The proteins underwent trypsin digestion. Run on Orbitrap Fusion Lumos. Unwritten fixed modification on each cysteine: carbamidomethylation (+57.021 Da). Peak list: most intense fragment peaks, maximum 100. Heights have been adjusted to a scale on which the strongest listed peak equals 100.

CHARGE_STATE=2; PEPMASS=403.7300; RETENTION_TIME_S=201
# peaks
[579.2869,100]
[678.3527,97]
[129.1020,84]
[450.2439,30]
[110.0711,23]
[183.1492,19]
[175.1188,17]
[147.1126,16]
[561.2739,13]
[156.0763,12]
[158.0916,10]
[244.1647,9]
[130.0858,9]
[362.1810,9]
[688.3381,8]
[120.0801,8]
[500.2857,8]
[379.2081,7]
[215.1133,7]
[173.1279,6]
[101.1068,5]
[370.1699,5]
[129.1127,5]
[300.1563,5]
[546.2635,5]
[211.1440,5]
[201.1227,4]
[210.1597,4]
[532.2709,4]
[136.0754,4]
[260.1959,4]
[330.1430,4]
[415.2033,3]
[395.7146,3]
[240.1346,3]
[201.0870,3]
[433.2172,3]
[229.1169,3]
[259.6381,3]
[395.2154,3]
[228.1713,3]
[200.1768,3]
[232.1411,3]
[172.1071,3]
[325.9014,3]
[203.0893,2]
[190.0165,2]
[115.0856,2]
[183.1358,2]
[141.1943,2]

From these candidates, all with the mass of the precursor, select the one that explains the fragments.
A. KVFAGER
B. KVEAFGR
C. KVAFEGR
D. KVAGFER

Option B, KVEAFGR.

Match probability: 0.99
Peak assignments: 579.2869 = y5, 678.3527 = y6, 450.2439 = y4, 175.1188 = y1, 561.2739 = y5-H2O, 158.0916 = y1-NH3, 362.1810 = y3-NH3, 120.0801 = imm(F), 379.2081 = y3, 215.1133 = y2-NH3, 101.1068 = a1, 129.1127 = imm(R), 300.1563 = internal VEA, 211.1440 = b2-NH3, 201.1227 = internal VE-CO, 210.1597 = b2-H2O, 201.0870 = internal EA, 433.2172 = y4-NH3, 229.1169 = internal VE, 395.2154 = p-NH3 2+, 228.1713 = b2, 200.1768 = a2, 232.1411 = y2